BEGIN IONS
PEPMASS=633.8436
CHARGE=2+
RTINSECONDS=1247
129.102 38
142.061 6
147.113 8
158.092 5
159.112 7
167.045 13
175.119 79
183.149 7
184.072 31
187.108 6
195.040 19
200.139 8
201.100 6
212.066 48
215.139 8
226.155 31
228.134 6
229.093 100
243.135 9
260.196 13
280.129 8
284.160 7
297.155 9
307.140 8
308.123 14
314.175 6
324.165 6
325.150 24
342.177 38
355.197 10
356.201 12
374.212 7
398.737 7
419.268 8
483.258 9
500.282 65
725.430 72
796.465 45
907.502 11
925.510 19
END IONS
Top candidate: NNLEAPKPIDR (almost certain, 99%)
PTMs: none
Monoisotopic mass: 1265.6728 Da
Mass error: -0.1 ppm
Matched intensity: 72%
Bonds covered: 6 of 10
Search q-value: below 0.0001
Protein match: Glutamine synthetase (glnA, A0A0B6AMQ4)
Protein positions: 360-370
Organism: Priestia megaterium
Order taken from the database: P6-K7, P8-D10
Fragment ions: 158.092 is y1-NH3, 175.119 is y1, 200.139 is internal NL-CO, 201.100 is a2, 212.066 is b2-NH3, 215.139 is internal LE-CO, 226.155 is internal PK, 228.134 is internal NL, 229.093 is b2, 243.135 is internal LE, 324.165 is b3-H2O, 325.150 is b3-NH3, 342.177 is b3, 398.737 is y7++, 483.258 is y4-NH3, 500.282 is y4, 725.430 is y6, 796.465 is y7, 907.502 is y8-H2O, 925.510 is y8

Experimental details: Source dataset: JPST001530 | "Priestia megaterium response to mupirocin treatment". Species of origin: Priestia megaterium NBRC 15308 = ATCC 14581. The sample: strain: NBRC 15308 (ATCC 14581). Digestion protease: trypsin. Spectra from Q Exactive.